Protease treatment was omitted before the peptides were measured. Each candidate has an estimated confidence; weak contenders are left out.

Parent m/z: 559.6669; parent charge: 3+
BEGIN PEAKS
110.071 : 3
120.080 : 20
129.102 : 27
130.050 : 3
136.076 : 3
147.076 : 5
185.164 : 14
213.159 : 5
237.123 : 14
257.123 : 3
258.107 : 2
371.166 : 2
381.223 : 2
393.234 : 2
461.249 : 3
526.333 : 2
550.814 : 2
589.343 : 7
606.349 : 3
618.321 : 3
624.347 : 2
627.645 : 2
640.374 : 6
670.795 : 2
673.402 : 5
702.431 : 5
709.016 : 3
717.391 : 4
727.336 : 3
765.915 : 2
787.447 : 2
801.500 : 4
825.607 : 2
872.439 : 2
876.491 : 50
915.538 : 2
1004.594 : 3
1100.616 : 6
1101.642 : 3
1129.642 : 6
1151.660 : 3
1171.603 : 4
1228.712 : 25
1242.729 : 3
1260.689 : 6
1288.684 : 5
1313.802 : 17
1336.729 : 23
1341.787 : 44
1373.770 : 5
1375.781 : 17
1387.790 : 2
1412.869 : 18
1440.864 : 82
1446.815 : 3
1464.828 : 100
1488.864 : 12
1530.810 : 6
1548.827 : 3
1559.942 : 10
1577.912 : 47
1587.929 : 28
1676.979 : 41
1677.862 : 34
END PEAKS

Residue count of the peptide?
Length: 15 residues.

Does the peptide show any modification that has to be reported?
No modifications to list.

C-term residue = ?
That is alanine (A).

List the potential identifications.
VLKGQFKPSRSIVFA
Match confidence: 99%
Next best: none

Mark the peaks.
ion	m/z
y2	237.123
y8	876.491
y9	1004.594
y10	1151.660
y12	1336.729
y13	1464.828
y14	1577.912
b2	213.159
b5	526.333
b6	673.402
b7	801.500
b11	1228.712
b12	1341.787
b13	1440.864
b14	1587.929
y13-H2O	1446.815
b11-NH3++	606.349
a2	185.164
a12	1313.802
a13	1412.869
a14	1559.942
parent	1676.979
internal KGQF	461.249
internal PSRSIV	640.374
imm F	120.080